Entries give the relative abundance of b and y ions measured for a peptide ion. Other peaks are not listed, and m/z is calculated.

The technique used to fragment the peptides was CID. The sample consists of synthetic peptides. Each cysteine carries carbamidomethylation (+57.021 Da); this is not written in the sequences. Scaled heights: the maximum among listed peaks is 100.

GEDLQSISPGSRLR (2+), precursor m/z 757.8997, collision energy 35
288.203   1 (y2)
302.098   3 (b3)
415.182   2 (b4)
443.267   1 (y8++)
444.304   1 (y3)
486.783   2 (y9++)
531.336   1 (y4)
543.241   1 (b5)
550.812   2 (y10++)
588.358   1 (y5)
607.354   100 (y11++)
614.302   1 (b12++)
630.273   1 (b6)
664.868   30 (y12++)
685.410   7 (y6)
729.389   1 (y13++)
743.357   8 (b7)
772.442   6 (y7)
830.389   1 (b8)
885.526   2 (y8)
927.442   1 (b9)
972.559   3 (y9)
984.463   1 (b10)
1100.617   1 (y10)
1213.701   1 (y11)
1227.596   2 (b12)
1328.728   1 (y12)
1340.680   4 (b13)

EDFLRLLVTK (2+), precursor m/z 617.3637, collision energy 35
245.077   4 (b2)
248.160   39 (y2)
287.202   1 (y5++)
331.169   1 (b5++)
347.229   30 (y3)
365.253   1 (y6++)
387.711   3 (b6++)
392.145   4 (b3)
421.795   3 (y7++)
444.253   4 (b7++)
460.313   8 (y4)
493.787   4 (b8++)
495.329   98 (y8++)
505.229   5 (b4)
544.311   9 (b9++)
552.842   29 (y9++)
573.397   17 (y5)
661.330   8 (b5)
729.498   11 (y6)
774.414   9 (b6)
842.582   10 (y7)
887.499   44 (b7)
986.567   100 (b8)
989.651   6 (y8)
1087.615   41 (b9)
1104.678   3 (y9)

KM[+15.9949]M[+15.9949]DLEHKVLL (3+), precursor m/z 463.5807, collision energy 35
132.102   4 (y1)
212.090   3 (b3++)
236.678   1 (y4++)
245.186   12 (y2)
269.604   4 (b4++)
276.138   2 (b2)
305.208   42 (y5++)
326.146   2 (b5++)
344.254   1 (y3)
369.729   6 (y6++)
390.667   5 (b6++)
423.173   3 (b3)
426.271   97 (y7++)
459.196   1 (b7++)
472.349   13 (y4)
483.785   2 (y8++)
523.244   19 (b8++)
538.200   46 (b4)
557.302   8 (y9++)
572.778   34 (b9++)
609.408   35 (y5)
629.320   100 (b10++)
630.820   44 (y10++)
651.284   9 (b5)
738.451   10 (y6)
780.327   7 (b6)
851.535   1 (y7)
917.386   1 (b7)
966.562   1 (y8)

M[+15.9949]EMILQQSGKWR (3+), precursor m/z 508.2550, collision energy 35
175.119   2 (y1)
181.103   1 (y2++)
245.150   1 (y3++)
273.661   1 (y4++)
277.085   9 (b2)
317.177   4 (y5++)
361.198   3 (y2)
381.206   8 (y6++)
408.126   18 (b3)
445.236   16 (y7++)
489.293   100 (y3)
501.778   39 (y8++)
521.210   5 (b4)
546.315   5 (y4)
558.320   65 (y9++)
623.840   60 (y10++)
633.347   25 (y5)
634.294   7 (b5)
674.823   2 (b11++)
688.361   18 (y11++)
761.405   8 (y6)
762.352   6 (b6)
889.464   2 (y7)
890.411   1 (b7)
977.443   1 (b8)
1002.548   1 (y8)
1034.464   1 (b9)
1115.632   1 (y9)
1162.559   1 (b10)

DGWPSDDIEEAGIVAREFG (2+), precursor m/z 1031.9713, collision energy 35
352.150   1 (y3)
359.135   1 (b3)
456.188   1 (b4)
460.253   1 (y9++)
508.251   4 (y4)
524.775   1 (y10++)
543.220   1 (b5)
579.289   11 (y5)
589.296   1 (y11++)
645.838   1 (y12++)
658.247   1 (b6)
678.357   21 (y6)
703.352   1 (y13++)
773.274   2 (b7)
791.441   3 (y7)
804.381   1 (y15++)
848.462   13 (y8)
852.907   100 (y16++)
856.400   2 (b16++)
886.358   3 (b8)
919.500   8 (y9)
920.921   8 (b17++)
945.947   11 (y17++)
974.458   4 (y18++)
994.455   18 (b18++)
1015.400   4 (b9)
1048.542   3 (y10)
1144.443   2 (b10)
1177.585   7 (y11)
1215.480   4 (b11)
1272.501   3 (b12)
1290.669   4 (y12)
1385.586   7 (b13)
1405.696   3 (y13)
1484.654   6 (b14)
1520.723   1 (y14)
1555.691   2 (b15)
1607.755   1 (y15)
1704.807   5 (y16)
1711.792   1 (b16)

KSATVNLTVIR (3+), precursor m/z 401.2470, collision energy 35
144.089   1 (b3++)
175.119   6 (y1)
194.139   9 (y3++)
194.613   9 (b4++)
216.134   1 (b2)
244.663   28 (y4++)
287.171   2 (b3)
288.203   45 (y2)
301.169   32 (b6++)
301.205   32 (y5++)
357.711   90 (b7++)
358.227   90 (y6++)
387.271   91 (y3)
388.219   26 (b4)
407.761   1 (y7++)
408.235   28 (b8++)
457.769   23 (b9++)
458.285   23 (y8++)
487.287   24 (b5)
488.319   100 (y4)
514.311   4 (b10++)
537.319   5 (y10++)
601.330   55 (b6)
601.403   55 (y5)
714.414   17 (b7)
715.446   9 (y6)
815.462   2 (b8)
914.531   1 (b9)
915.562   1 (y8)

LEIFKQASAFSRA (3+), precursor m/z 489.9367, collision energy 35
167.098   1 (y3++)
240.632   2 (y4++)
243.134   24 (b2)
246.156   1 (y2)
276.150   3 (y5++)
316.194   1 (b5++)
319.666   2 (y6++)
333.188   8 (y3)
355.185   1 (y7++)
356.218   6 (b3)
380.224   2 (b6++)
415.742   5 (b7++)
419.214   4 (y8++)
459.258   14 (b8++)
480.257   23 (y4)
483.262   9 (y9++)
494.777   1 (b9++)
503.286   2 (b4)
551.294   9 (y5)
556.796   18 (y10++)
568.311   3 (b10++)
611.827   2 (b11++)
613.338   100 (y11++)
631.381   2 (b5)
638.326   4 (y6)
677.859   10 (y12++)
709.363   1 (y7)
759.440   1 (b6)
830.477   2 (b7)
837.421   1 (y8)
917.509   1 (b8)
965.516   1 (y9)
988.546   1 (b9)

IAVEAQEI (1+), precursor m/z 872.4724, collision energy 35
261.145   2 (y2)
284.197   1 (b3)
389.203   10 (y3)
413.239   10 (b4)
460.240   10 (y4)
484.277   16 (b5)
589.283   16 (y5)
612.335   70 (b6)
688.351   18 (y6)
741.378   100 (b7)
759.388   9 (y7)

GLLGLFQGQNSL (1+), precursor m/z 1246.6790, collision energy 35
454.302   8 (b5)
461.235   6 (y4)
518.257   9 (y5)
601.371   22 (b6)
646.315   58 (y6)
729.429   50 (b7)
786.451   21 (b8)
793.384   68 (y7)
906.468   11 (y8)
914.509   55 (b9)
963.489   49 (y9)
1028.552   60 (b10)
1076.573   77 (y10)
1115.584   100 (b11)
1189.658   1 (y11)

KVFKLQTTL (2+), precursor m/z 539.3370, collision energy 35
228.171   9 (b2)
233.150   16 (y2)
252.171   1 (b4++)
334.197   8 (y3)
352.221   1 (y6++)
372.742   2 (b6++)
375.239   15 (b3)
423.266   6 (b7++)
462.256   11 (y4)
473.790   57 (b8++)
475.289   3 (y8++)
503.334   17 (b4)
575.340   7 (y5)
616.418   25 (b5)
703.435   15 (y6)
744.477   23 (b6)
845.524   19 (b7)
850.503   100 (y7)
946.572   5 (b8)
949.572   84 (y8)

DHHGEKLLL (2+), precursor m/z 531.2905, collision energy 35
224.090   1 (b4++)
245.186   10 (y2)
253.093   45 (b2)
308.207   1 (y5++)
352.659   2 (b6++)
358.270   1 (y3)
390.152   10 (b3)
405.248   23 (y7++)
409.201   13 (b7++)
447.173   1 (b4)
465.743   100 (b8++)
473.777   81 (y8++)
486.365   4 (y4)
576.216   6 (b5)
615.408   3 (y5)
672.429   23 (y6)
704.311   8 (b6)
809.488   50 (y7)
817.395   7 (b7)
930.479   3 (b8)
946.547   1 (y8)